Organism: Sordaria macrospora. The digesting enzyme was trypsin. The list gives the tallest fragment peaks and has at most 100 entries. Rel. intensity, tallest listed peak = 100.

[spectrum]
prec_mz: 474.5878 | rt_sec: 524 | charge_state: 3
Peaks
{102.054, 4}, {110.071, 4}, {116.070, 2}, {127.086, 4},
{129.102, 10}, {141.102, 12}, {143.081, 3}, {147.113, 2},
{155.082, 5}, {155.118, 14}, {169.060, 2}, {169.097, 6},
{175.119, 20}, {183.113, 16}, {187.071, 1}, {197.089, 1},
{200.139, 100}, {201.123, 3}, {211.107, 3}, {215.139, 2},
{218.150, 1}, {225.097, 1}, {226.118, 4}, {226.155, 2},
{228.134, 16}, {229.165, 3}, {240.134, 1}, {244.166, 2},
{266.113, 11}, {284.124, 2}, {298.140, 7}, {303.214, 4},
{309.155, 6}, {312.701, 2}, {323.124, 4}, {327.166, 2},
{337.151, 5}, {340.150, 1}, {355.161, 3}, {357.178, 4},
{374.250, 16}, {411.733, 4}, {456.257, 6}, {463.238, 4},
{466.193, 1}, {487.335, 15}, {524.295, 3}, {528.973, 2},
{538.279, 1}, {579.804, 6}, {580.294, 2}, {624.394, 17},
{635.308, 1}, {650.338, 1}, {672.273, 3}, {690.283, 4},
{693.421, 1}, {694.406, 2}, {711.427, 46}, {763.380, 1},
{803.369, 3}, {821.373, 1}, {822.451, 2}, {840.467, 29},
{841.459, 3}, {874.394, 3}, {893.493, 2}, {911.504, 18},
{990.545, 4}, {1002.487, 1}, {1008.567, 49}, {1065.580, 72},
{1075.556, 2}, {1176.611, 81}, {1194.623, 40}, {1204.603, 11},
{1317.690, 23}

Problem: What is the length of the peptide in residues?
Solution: Residue count: 13.

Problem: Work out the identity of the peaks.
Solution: 175.12 = y1 +R, 303.21 = y2 +K, 374.25 = y3 +A, 487.34 = y4 +L, 624.39 = y5 +H, 312.70 = y5^2, 711.43 = y6 +S, 840.47 = y7 +E, 911.50 = y8 +A, 456.26 = y8^2, 1008.57 = y9 +P, 1065.58 = y10 +G, 1194.62 = y11 +E, 228.13 = b2 +NI, 357.18 = b3 +E, 693.42 = y6-H2O, 694.41 = y6-NH3, 822.45 = y7-H2O, 411.73 = y7-H2O^2, 893.49 = y8-H2O, 990.55 = y9-H2O, 1176.61 = y11-H2O, 211.11 = b2-NH3, 340.15 = b3-NH3, 200.14 = a2, 127.09 = internal-GP-CO, 141.10 = internal-PA-CO, 155.08 = internal-GP, 169.06 = internal-EG-H2O, 169.10 = internal-PA, 187.07 = internal-EG, 225.10 = internal-SH, 226.12 = internal-GPA, 266.11 = internal-EGP-H2O, 284.12 = internal-EGP, 298.14 = internal-PAE, 355.16 = internal-EGPA, 102.05 = imm. E, 110.07 = imm. H

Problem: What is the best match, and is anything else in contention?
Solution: NIEGPAESHLAKR
Confidence: 99%

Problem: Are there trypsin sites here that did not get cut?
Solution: Uncut after K12; total 1.

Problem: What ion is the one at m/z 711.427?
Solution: The peak at m/z 711.427 is y6: the last 6 residues (SHLAKR), charge 1+.

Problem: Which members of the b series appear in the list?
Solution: b2 and b3.

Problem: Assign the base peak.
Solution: It is a2 at m/z 200.139: the first 2 residues (NI), charge 1+, minus CO.